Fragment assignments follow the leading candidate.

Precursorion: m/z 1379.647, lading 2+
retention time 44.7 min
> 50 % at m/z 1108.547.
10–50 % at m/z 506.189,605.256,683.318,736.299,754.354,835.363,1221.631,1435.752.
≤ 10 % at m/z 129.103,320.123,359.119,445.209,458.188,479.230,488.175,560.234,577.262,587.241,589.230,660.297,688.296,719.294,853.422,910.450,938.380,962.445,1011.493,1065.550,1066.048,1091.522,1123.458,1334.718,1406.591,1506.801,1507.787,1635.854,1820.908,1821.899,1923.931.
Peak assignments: y1-H2O+ at 129.10, b3+ at 320.12, internal GDAD at 359.12, internal DVMV at 445.21, y4+ at 479.23, b5-H2O+ at 488.18, b5+ at 506.19, a6+ at 577.26, b6-H2O+ at 587.24, b6+ at 605.26, y6+ at 683.32, b7+ at 736.30, y7+ at 754.35, b8+ at 835.36, y8+ at 853.42, y9+ at 910.45, b9+ at 938.38, y10+ at 1011.49, y11-NH3+ at 1091.52, y11+ at 1108.55, b12+ at 1123.46, y12+ at 1221.63, y13+ at 1334.72, b15-H2O+ at 1406.59, y14+ at 1435.75, y15+ at 1506.80, y16+ at 1635.85, y19+ at 1820.91, y19+ 13C at 1821.90, y20+ at 1923.93
Best hit: FGDADVMVCGGAEATILPTGVAGFSNMK
Confidence in the match: confident, 99%
Not ruled out: none in contention
Theoretical neutral mass: 2757.2812 Da; Explained intensity: 89%; From protein: 3-oxoacyl-[acyl-carrier-protein] synthase 2 (Amuc_1327, B2UKM8); Organism: Akkermansia muciniphila; Precursor neutral mass: 2757.279 Da

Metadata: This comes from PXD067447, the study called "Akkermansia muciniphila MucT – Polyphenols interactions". Sample origin: Akkermansia muciniphila ATCC BAA-835. Experimental condition: strain: MucT (ATCC BAA-835); material: cells; medium: basal medium; treatment: vehicle control; time: 12 h. Digested with trypsin. Note that the data were acquired on Orbitrap Exploris 480 with HCD fragmentation.